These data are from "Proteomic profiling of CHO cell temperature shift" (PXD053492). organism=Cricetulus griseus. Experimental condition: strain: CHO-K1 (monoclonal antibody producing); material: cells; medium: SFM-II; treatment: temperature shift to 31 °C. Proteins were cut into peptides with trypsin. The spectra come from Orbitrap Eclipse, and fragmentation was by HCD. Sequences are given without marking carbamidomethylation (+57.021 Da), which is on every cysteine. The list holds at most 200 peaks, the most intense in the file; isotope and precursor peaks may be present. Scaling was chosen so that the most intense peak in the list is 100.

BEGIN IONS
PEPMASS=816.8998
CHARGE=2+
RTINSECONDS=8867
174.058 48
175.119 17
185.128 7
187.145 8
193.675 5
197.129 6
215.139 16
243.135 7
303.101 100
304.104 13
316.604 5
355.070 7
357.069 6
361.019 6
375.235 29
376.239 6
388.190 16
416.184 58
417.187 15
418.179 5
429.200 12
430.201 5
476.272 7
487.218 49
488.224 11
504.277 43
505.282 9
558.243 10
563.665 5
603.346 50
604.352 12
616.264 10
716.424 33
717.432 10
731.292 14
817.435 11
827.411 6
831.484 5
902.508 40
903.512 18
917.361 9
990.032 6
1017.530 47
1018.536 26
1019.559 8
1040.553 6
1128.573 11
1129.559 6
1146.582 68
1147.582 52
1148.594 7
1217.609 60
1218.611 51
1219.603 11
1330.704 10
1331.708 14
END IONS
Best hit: [Acetyl]-MELAEDWLVESLR (prob. 99%)
Modified residues: acetylation on the N-terminus
Elemental formula: C72H113N17O24S
Calculated mass: 1631.7865 Da
Matched intensity: 89%
Bonds covered: 11 of 12
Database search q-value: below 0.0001
Residues whose order the peaks leave open: S11-L12
Assigned peaks:
  174.06 b1+
  175.12 y1+
  185.13 LA internal
  215.14 EL-CO internal
  243.14 EL internal
  303.10 b2+
  304.10 b2+ 13C
  375.24 y3+
  376.24 y3+ 13C
  388.19 a3+
  416.18 b3+
  417.19 b3+ 13C
  429.20 LAED internal
  430.20 LAED internal 13C
  487.22 b4+
  488.22 b4+ 13C
  504.28 y4+
  505.28 y4+ 13C
  603.35 y5+
  604.35 y5+ 13C
  616.26 b5+
  716.42 y6+
  717.43 y6+ 13C
  731.29 b6+
  902.51 y7+
  903.51 y7+ 13C
  917.36 b7+
  1017.53 y8+
  1018.54 y8+ 13C
  1128.57 y9-H2O+
  1129.56 y9-NH3+
  1146.58 y9+
  1147.58 y9+ 13C
  1148.59 y9+ 13C2
  1217.61 y10+
  1218.61 y10+ 13C
  1330.70 y11+
  1331.71 y11+ 13C